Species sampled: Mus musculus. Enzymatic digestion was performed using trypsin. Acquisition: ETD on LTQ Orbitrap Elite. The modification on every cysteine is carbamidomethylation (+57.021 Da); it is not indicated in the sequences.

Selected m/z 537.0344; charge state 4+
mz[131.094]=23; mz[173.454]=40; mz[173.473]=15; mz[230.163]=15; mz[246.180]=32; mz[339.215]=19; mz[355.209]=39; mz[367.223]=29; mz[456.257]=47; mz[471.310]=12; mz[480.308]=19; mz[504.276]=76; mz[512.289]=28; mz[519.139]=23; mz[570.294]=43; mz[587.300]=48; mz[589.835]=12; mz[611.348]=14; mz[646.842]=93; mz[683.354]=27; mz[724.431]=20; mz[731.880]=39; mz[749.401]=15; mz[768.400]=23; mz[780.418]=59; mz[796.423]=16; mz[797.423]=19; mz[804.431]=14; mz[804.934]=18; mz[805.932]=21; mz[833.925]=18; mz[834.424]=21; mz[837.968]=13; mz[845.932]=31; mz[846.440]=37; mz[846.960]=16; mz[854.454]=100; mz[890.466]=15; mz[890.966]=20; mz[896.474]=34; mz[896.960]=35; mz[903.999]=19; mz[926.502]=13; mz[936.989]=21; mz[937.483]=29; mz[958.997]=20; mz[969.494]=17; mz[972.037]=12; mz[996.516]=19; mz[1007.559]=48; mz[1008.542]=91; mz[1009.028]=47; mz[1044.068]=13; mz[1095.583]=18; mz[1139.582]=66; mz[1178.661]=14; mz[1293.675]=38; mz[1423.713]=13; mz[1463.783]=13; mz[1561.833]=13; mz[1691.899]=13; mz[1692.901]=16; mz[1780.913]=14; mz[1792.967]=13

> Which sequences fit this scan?
1. HTVTMIPGDGIGPELMLHVK (prob. 99%)

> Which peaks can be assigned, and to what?
131.094 -> z1, 230.163 -> z2, 246.180 -> y2, 355.209 -> c3, 367.223 -> z3, 456.257 -> c4, 480.308 -> z4, 504.276 -> z9^2, 570.294 -> c11^2, 587.300 -> c5, 611.348 -> z5, 646.842 -> z12^2, 724.431 -> z6, 768.400 -> c15^2, 780.418 -> z15^2, 796.423 -> c7-H, 797.423 -> c7, 833.925 -> c16^2, 834.424 -> c16^2 iso1, 845.932 -> z16^2, 846.440 -> z16^2 iso1, 854.454 -> c8, 890.466 -> c17^2, 890.966 -> c17^2 iso1, 896.474 -> z17^2, 958.997 -> c18^2, 969.494 -> c9, 996.516 -> z19^2, 1007.559 -> z9, 1008.542 -> c19^2, 1139.582 -> c11, 1178.661 -> z11+H, 1293.675 -> c13, 1691.899 -> z16+H, 1692.901 -> z16+H iso1

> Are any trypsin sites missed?
The peptide contains none.

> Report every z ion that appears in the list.
z1, z2, z3, z4, z5, z6, z9, z12, z15, z16, z17 and z19.